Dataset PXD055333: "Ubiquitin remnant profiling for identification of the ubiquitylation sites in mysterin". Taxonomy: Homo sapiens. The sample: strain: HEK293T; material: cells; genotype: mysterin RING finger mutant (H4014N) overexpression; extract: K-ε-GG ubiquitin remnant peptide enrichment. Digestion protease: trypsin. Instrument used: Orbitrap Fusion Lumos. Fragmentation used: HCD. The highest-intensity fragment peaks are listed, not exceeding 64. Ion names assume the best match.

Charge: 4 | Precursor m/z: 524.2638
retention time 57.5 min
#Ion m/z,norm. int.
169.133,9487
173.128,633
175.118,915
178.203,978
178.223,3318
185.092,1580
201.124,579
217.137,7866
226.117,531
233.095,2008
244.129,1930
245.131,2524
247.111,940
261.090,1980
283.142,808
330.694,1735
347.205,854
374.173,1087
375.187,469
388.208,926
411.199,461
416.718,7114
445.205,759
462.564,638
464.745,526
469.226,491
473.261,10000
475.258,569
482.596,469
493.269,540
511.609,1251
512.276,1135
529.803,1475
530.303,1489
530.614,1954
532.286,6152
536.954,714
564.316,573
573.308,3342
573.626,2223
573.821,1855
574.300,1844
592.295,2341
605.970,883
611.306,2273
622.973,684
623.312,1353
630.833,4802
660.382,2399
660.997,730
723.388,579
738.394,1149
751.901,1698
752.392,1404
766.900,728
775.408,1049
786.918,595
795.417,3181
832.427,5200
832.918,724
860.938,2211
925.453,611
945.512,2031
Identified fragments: 175.118 is y1; 347.205 is y3; 475.258 is y4; 532.286 is y5; 660.382 is y6; 330.694 is y6²⁺; 775.408 is y7; 388.208 is y7²⁺; 832.427 is y8; 416.718 is y8²⁺; 945.512 is y9; 473.261 is y9²⁺; 529.803 is y10²⁺; 630.833 is y12²⁺; 751.901 is y13²⁺; 795.417 is y14²⁺; 530.614 is y14³⁺; 860.938 is y15²⁺; 574.300 is y15³⁺; 925.453 is y16²⁺; 660.997 is y17³⁺; 245.131 is b2; 374.173 is b3; 464.745 is y9-NH3²⁺; 564.316 is y11-H2O²⁺; 217.137 is a2; 173.128 is SL-CO internal; 201.124 is SL internal; 233.095 is ME-CO internal; 244.129 is DK internal; 261.090 is ME internal; 445.205 is SK[+114.0429]D internal; 530.303 is y10²⁺ iso1
What it could be: {"LMEMSK[+114.0429]DSLLGDKGQTAR": "99%"}
Modified residues: a diglycine remnant of ubiquitin on K6
Formula: C85H148N26O31S2
Calculated mass: 2093.0245 Da
Intensity explained: 64%
Protein match: DNA replication licensing factor MCM7 (MCM7, P33993)
Species: Homo sapiens
Order not shown by the fragments: D7-S8, T16-A17